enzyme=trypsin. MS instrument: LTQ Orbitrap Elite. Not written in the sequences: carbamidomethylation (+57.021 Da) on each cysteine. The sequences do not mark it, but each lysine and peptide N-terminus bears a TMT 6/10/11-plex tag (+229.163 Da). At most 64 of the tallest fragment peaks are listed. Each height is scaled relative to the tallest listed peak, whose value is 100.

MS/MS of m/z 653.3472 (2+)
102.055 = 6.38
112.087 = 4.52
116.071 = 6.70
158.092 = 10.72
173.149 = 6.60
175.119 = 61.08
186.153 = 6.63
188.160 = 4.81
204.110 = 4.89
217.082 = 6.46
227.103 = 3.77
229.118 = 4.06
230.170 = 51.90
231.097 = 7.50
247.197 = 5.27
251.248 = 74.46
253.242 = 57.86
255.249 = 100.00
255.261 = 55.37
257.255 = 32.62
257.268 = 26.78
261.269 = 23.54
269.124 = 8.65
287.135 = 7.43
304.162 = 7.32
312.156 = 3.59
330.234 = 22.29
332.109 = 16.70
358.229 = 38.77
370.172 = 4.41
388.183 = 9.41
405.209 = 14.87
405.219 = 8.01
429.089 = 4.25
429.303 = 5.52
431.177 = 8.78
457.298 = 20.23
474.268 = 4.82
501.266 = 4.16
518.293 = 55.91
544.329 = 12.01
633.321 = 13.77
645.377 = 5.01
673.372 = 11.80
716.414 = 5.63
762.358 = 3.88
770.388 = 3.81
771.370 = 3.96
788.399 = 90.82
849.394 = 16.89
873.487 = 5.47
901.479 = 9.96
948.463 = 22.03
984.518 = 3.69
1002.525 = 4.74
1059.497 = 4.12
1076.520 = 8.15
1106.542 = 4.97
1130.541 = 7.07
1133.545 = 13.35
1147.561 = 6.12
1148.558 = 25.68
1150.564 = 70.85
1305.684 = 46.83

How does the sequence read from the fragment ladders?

The precursor's neutral mass is 1304.680 Da, given m/z 653.3472 and charge 2+.

Take water plus a proton (19.018) as the start and read the y series from the C-terminus:
y1 175.119: +156.101 = R
y2 304.162: +129.043 = E
y3 405.209: +101.047 = T
y4 518.293: +113.084 = L/I
y5 633.321: +115.028 = D
y6 762.358: +129.037 = E
y7 849.394: +87.036 = S
y8 948.463: +99.069 = V
Interval from the last y ion to the full peptide (MH+): 357.22 = Q with the terminal +229.16

b series, N-terminal residue first, counted from a proton (1.007):
b1 358.229: +357.222 = Q with the terminal +229.16
b2 457.298: +99.069 = V
b3 544.329: +87.031 = S
b4 673.372: +129.043 = E
b5 788.399: +115.027 = D
b6 901.479: +113.080 = L/I
b7 1002.525: +101.046 = T
Last b -> MH+ - H2O (whole peptide): 285.15 = possibly E + R, or V + W

The sequence assigned to this spectrum is QVSEDLTER, and its computed mass is 1304.677 Da. The ladders do not distinguish L from I.

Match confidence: confident, 99%
Matched peaks: 175.12 y(1), 304.16 y(2), 405.21 y(3), 518.29 y(4), 633.32 y(5), 762.36 y(6), 849.39 y(7), 948.46 y(8), 358.23 b(1), 457.30 b(2), 544.33 b(3), 673.37 b(4), 788.40 b(5), 901.48 b(6), 1002.53 b(7), 158.09 y(1)-NH3, 287.14 y(2)-NH3, 388.18 y(3)-NH3, 501.27 y(4)-NH3, 770.39 b(5)-H2O, 771.37 b(5)-NH3, 984.52 b(7)-H2O, 330.23 a(1), 429.30 a(2), 645.38 a(4), 873.49 a(6), 1305.68 prec, 332.11 internal-SED, 431.18 internal-VSED, 102.06 imm. E, 112.09 imm. R-NH3, 230.17 intact tag